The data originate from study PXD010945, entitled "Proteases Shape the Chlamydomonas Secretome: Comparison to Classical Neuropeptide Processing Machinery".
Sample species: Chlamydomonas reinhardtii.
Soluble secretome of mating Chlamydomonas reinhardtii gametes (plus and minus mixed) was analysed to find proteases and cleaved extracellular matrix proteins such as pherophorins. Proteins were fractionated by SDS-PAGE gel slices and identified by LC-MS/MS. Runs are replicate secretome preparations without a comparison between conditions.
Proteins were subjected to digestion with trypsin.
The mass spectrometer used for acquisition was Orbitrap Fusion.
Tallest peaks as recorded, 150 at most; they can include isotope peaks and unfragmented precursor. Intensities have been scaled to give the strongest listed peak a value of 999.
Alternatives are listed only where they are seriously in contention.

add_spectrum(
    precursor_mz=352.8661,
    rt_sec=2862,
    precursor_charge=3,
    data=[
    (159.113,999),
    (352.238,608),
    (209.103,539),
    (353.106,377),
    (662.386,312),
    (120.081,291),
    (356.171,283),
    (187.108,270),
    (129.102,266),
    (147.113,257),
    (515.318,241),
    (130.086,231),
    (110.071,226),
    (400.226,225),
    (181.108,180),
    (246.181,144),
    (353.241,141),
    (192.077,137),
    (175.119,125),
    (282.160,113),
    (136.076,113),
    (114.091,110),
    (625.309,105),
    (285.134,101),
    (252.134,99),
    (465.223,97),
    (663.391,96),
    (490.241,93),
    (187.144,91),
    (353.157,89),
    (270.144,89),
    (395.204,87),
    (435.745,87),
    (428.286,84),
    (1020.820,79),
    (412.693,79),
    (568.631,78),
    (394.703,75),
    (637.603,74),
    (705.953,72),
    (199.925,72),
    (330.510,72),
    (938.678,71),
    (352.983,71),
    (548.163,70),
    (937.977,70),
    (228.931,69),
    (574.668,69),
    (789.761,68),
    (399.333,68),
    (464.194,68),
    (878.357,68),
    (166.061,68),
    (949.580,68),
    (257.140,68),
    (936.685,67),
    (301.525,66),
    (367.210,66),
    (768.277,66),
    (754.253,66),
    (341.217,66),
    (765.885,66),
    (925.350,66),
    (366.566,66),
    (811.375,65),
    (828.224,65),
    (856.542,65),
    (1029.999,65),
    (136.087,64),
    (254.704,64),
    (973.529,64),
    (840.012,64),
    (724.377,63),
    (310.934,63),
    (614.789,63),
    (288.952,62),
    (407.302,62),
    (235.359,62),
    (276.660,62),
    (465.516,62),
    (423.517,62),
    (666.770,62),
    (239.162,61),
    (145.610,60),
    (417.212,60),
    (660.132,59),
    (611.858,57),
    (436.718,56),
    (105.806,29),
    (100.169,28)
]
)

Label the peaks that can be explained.
147.113 -> y(1), 246.181 -> y(2), 159.113 -> y(3)²⁺, 515.318 -> y(5), 662.386 -> y(6), 400.226 -> y(7)²⁺, 435.745 -> y(8)²⁺, 187.108 -> b(2), 395.204 -> b(4), 129.102 -> y(1)-H2O, 130.086 -> y(1)-NH3, 367.210 -> a(4), 252.134 -> int. PTA-H2O, 270.144 -> int. PTA, 356.171 -> int. AHF, 417.212 -> int. FPTA, 110.071 -> imm H, 120.081 -> imm F, 663.391 -> y(6)+i

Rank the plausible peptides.
SVAHFPTAVK
Chance of being right: 0.99

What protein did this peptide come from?
Ketopantoate reductase N-terminal domain-containing protein (CHLRE_10g435850v5, A0A2K3DA63), residues 219 to 228.

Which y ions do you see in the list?
y1, y2, y3, y5, y6, y7 and y8.

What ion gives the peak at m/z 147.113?
m/z 147.113 is labelled y(1), which refers to the last residue (K), charge 1+.

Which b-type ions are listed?
b2 and b4.